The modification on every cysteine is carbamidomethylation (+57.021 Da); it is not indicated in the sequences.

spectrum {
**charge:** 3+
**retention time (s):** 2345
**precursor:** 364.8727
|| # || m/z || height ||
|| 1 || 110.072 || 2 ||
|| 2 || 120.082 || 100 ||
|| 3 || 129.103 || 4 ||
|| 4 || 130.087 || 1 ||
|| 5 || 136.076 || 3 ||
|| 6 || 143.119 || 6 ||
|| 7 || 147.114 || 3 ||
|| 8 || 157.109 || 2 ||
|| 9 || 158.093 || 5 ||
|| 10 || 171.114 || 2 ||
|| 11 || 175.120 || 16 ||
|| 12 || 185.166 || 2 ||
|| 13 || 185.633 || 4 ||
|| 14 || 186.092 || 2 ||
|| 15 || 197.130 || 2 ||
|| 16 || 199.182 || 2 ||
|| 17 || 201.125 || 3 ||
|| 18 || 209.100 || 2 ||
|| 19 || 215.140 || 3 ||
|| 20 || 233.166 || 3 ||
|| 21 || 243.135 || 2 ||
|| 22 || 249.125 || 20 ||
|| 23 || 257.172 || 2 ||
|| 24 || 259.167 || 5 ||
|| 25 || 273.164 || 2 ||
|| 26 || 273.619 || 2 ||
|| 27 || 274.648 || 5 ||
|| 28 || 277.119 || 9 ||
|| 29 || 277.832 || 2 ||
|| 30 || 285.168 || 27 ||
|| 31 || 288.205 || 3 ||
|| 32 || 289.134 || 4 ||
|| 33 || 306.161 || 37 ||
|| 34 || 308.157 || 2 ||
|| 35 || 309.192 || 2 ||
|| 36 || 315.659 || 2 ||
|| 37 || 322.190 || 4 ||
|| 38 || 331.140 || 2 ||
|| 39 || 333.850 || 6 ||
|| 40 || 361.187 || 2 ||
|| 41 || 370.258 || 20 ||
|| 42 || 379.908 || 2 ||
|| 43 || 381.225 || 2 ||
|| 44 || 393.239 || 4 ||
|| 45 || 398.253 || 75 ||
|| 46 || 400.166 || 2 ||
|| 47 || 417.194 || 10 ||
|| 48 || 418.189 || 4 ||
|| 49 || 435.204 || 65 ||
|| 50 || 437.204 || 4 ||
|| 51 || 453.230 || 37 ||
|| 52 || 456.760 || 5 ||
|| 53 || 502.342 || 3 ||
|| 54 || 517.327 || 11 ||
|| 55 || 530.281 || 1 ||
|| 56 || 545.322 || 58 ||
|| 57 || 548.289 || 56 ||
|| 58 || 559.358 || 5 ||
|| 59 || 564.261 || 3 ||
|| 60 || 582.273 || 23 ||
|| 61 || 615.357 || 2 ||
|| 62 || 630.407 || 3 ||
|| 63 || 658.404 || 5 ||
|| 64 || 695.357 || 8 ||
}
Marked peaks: 120.082 [immonium F]; 157.109 [y1-H2O]; 158.093 [y1-NH3]; 175.120 [y1]; 209.100 [y3-H2O++]; 215.140 [internal-IE-CO]; 243.135 [internal-IE]; 257.172 [a2]; 273.164 [b4++]; 274.648 [y4++]; 285.168 [b2]; 289.134 [y2-NH3]; 306.161 [y2]; 370.258 [a3]; 381.225 [b3-NH3]; 398.253 [b3]; 417.194 [y3-H2O]; 435.204 [y3]; 517.327 [a4]; 530.281 [y4-H2O]; 545.322 [b4]; 548.289 [y4]; 658.404 [b5]; 695.357 [y5]
Sequences that fit:
1. RQLFIEMR, 0.99
Mods: none
Chemical formula: C48H81N15O12S
From protein: Dystrobrevin beta (DTNB, O60941)
Protein's organism: Homo sapiens
Neutral mass: 1091.596 Da
Order not shown by the fragments: R1-Q2

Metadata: The sample analysed here came from Homo sapiens. The enzyme used for digestion was trypsin. Spectra were acquired by HCD fragmentation.